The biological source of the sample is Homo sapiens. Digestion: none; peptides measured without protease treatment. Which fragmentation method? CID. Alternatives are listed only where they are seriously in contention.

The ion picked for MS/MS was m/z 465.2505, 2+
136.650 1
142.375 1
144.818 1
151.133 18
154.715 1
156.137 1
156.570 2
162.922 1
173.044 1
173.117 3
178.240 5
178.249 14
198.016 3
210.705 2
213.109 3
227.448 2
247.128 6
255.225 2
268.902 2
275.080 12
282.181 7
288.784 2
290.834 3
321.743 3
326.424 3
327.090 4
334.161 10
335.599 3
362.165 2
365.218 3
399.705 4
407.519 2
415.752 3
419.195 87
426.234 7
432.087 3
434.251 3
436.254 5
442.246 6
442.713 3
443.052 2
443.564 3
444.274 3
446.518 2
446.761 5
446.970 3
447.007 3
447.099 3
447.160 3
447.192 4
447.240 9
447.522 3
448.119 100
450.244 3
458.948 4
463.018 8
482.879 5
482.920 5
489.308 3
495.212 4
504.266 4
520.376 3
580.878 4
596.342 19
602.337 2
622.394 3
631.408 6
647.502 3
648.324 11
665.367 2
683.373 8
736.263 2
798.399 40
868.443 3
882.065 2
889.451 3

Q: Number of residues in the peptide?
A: A total of 10 residues.

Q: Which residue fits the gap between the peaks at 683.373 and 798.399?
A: Delta = 115.026; match: aspartate (D) (residue mass 115.027).

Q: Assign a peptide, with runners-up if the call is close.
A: APIGSGLSDL (99%)

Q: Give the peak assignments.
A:
247.128: y(2)
282.181: b(3)
334.161: y(3)
426.234: b(5)
447.240: y(4)
504.266: y(5)
596.342: b(7)
648.324: y(7)
665.367: b(8)-H2O
683.373: b(8)
798.399: b(9)